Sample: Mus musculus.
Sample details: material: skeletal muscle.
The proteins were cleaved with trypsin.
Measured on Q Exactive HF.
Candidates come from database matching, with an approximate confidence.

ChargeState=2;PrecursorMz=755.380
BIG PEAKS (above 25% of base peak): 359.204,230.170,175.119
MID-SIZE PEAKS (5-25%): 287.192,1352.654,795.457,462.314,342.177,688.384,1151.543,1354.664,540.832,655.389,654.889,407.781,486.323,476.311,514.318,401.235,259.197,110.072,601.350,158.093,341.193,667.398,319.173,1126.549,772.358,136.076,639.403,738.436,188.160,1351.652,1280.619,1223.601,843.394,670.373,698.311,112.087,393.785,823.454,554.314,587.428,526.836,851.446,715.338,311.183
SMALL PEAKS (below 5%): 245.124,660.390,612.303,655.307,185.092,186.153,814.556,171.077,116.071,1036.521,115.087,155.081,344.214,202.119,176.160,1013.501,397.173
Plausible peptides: {"[+229.1629]-GGGISSYANDPSR": "almost certain"}
Calculated monoisotopic mass: 1508.7422 Da
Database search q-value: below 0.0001
Residues whose order the peaks leave open: A8-N9, P11-S12
Assigned peaks: 112.087 [immonium R-NH3] | 136.076 [immonium Y] | 158.093 [y1-NH3] | 175.119 [y1] | 185.092 [int PS] | 230.170 [cleaved tag] | 245.124 [y2-NH3] | 259.197 [a1] | 287.192 [b1] | 341.193 [y3-H2O] | 342.177 [y3-NH3] | 344.214 [b2] | 359.204 [y3] | 401.235 [b3] | 486.323 [a4] | 514.318 [b4] | 601.350 [b5] | 660.390 [a6] | 670.373 [b6-H2O] | 688.384 [b6] | 823.454 [a7] | 851.446 [b7] | 1036.521 [b9] | 1151.543 [b10]